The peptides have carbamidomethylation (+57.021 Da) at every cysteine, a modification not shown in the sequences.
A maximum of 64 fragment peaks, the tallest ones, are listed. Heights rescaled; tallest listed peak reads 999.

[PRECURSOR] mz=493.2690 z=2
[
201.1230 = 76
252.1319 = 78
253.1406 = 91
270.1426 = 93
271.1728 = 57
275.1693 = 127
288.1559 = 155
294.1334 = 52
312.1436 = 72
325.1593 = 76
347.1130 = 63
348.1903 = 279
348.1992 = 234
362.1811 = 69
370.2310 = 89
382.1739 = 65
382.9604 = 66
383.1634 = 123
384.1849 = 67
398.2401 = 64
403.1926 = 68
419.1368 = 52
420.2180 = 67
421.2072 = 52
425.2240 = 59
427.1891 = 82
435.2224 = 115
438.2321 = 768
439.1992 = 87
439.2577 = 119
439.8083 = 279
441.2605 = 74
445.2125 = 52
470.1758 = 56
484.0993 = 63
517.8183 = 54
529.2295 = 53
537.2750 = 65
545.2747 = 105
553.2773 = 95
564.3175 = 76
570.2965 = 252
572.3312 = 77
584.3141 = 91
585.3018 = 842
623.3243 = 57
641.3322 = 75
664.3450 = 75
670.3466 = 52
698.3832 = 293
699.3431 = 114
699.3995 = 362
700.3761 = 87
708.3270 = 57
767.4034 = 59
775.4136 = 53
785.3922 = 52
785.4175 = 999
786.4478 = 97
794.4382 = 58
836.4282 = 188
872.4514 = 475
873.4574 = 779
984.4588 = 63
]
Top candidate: LSSLFYAGK [firm]
Modifications: none
Calculated mass: 984.5280 Da
Precursor error: -4.6 ppm
Bonds covered: 6 of 8
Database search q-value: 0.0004
Source protein: Protein OS-9 homolog (yos9, Q9UTC8)
Position in protein: 80-88
Protein's organism: Schizosaccharomyces pombe
Measured neutral mass: 984.523 Da
Stretches of unproven order: A7-K9
Fragment matches:
y3	275.17
y4	438.23
y5	585.30
y6	698.38
y7	785.42
y8	872.45
b2	201.12
b3	288.16
y4-NH3	421.21
y7-H2O	767.40
b3-H2O	270.14
internal-SLF	348.19
internal-FYA	382.17
internal-SSLF	435.22
internal-FYAG	439.20

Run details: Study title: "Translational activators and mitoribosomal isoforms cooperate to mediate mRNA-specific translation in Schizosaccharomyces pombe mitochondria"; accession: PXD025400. The sample derives from Schizosaccharomyces pombe 927. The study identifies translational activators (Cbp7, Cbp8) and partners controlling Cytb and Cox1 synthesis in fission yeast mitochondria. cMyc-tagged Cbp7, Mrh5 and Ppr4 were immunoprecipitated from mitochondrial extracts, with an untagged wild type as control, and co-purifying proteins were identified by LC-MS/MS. Recorded for this sample: material: mitochondria; extract: anti-cMyc immunoprecipitate. Protease: trypsin. Spectra were acquired on timsTOF Pro.